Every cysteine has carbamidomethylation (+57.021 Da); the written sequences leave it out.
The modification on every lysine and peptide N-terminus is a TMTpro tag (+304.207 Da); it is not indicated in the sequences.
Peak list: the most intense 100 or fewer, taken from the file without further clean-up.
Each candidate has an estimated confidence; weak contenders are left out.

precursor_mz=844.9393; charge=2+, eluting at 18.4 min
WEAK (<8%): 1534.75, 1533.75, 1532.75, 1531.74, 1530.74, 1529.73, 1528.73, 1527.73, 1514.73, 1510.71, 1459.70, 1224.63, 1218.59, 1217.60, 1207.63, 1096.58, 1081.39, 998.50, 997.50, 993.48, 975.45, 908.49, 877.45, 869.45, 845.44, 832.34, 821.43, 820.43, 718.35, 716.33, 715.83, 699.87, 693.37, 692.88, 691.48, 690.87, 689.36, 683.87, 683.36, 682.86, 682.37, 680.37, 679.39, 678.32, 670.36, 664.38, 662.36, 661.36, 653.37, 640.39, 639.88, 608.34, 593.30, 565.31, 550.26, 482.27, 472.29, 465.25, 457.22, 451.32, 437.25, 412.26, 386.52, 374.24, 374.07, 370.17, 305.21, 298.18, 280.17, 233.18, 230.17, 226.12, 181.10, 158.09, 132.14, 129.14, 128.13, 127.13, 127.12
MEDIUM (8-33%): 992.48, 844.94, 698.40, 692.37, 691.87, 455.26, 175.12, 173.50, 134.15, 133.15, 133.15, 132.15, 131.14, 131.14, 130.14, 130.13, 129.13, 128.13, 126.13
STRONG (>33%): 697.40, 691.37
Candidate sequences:
  CQVQGDPQPTVR | 99%
Modified residues: only the fixed ones; Chemical formula: C64[13C]7H118N20[15N]2O23S; Monoisotopic mass: 1687.8636 Da; Error: +0.2 ppm; Share of listed intensity explained: 67%; From protein: Roundabout guidance receptor 2 (Robo2, A0ABK0LCL0); Observed mass: 1687.864 Da
Labelled peaks:
ion	m/z
tag reporter	126.13
tag reporter	127.12
tag reporter	127.13
tag reporter	128.13
tag reporter	128.13
tag reporter	129.13
tag reporter	129.14
tag reporter	130.13
tag reporter	130.14
tag reporter	131.14
tag reporter	131.14
tag reporter	132.14
tag reporter	132.15
tag reporter	133.15
tag reporter	133.15
tag reporter	134.15
y1-17	158.09
y1	175.12
int. PQ	226.12
int. PTV-18	280.17
int. PTV	298.18
whole tag	305.21
a1	437.25
y4-17	455.26
b1	465.25
y4	472.29
a2	565.31
b2	593.30
a3	664.38
y6-18	679.39
y6-17	680.37
y6	697.40
y6 iso1	698.40
b4	820.43
b4 iso1	821.43
prec^2	844.94
prec^2 iso1	845.44
y8	869.45
b5	877.45
b6-17	975.45
b6	992.48
b6 iso1	993.48
y9	997.50
y9 iso1	998.50
y10	1096.58
b8	1217.60
y11	1224.63

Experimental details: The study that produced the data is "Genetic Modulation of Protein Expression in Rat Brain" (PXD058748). The sample was sourced from Rattus norvegicus. Conditions of this sample: material: whole brain. Protease used: trypsin. Fragment spectra were generated by HCD and measured on Orbitrap Fusion.